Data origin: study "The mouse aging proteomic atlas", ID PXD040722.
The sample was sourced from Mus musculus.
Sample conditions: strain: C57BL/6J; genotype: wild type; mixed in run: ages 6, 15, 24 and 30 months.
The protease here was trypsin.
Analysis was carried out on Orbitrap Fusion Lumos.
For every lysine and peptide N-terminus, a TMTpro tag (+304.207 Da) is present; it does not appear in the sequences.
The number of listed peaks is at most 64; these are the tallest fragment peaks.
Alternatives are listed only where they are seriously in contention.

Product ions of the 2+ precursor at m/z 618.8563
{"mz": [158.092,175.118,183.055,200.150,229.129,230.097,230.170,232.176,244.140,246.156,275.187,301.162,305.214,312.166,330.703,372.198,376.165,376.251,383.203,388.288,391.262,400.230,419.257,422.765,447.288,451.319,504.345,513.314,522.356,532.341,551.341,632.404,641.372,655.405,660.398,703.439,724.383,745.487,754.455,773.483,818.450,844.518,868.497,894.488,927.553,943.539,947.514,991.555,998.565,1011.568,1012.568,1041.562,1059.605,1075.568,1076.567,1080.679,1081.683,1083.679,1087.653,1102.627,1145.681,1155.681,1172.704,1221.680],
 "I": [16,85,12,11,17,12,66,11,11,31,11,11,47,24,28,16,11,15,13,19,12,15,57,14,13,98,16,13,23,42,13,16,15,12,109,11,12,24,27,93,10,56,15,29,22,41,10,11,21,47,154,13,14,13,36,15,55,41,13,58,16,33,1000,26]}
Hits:
#1 NLQLAM(ox)AR (confidence 0.99)
Theoretical neutral mass: 1235.6981 Da
Precursor mass error: -0.0 ppm
Protein match: Sodium channel protein type 7 subunit alpha (Scn7a, B1AYL1)
Protein's organism: Mus musculus
Observed mass: 1235.698 Da
Peak identities:
158.092	y_1-NH3
175.118	y_1
229.129	y_2-NH3
246.156	y_2
305.214	cleaved tag
376.165	y_3-NH3
391.262	a_1
400.230	y_4-CH4SO
419.257	b_1
504.345	a_2
513.314	y_5-CH4SO
532.341	b_2
632.404	a_3
641.372	y_6-CH4SO
660.398	b_3
745.487	a_4
754.455	y_7-CH4SO
773.483	b_4
818.450	y_7
844.518	b_5
927.553	b_6-CH4SO
991.555	b_6